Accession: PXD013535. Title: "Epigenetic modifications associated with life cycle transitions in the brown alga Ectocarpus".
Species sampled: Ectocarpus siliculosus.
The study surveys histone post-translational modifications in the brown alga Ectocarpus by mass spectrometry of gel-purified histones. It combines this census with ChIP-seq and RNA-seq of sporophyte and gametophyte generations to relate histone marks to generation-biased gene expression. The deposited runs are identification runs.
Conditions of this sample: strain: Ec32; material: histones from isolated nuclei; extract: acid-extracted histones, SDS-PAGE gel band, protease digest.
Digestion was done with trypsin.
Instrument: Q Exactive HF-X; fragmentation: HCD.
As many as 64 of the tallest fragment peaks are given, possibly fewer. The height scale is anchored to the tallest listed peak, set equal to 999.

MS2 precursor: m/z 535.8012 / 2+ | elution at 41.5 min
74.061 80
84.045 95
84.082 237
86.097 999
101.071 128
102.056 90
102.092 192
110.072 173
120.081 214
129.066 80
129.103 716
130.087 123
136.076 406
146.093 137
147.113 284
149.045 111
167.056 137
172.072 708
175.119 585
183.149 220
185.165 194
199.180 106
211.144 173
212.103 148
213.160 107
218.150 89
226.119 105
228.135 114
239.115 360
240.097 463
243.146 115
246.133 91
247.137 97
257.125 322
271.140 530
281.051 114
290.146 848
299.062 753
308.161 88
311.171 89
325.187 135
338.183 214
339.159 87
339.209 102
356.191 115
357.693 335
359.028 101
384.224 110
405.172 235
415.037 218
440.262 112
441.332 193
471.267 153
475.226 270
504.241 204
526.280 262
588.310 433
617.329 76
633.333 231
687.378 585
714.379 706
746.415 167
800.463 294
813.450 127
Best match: GNVIVIGNER
Match confidence: 99%
Backbone bonds with an ion: 6 of 9
From protein: Actin (ACT1, D7FQK6)
Protein positions: 246-255
Observed mass: 1069.588 Da
Cleavage: one end was not made by the enzyme
Marked peaks:
* 84.045 = imm E-H2O
* 86.097 = imm L/I
* 102.056 = imm E
* 172.072 = b2
* 175.119 = y1
* 243.146 = a3
* 271.140 = b3
* 384.224 = b4
* 475.226 = y4
* 588.310 = y5
* 687.378 = y6
* 800.463 = y7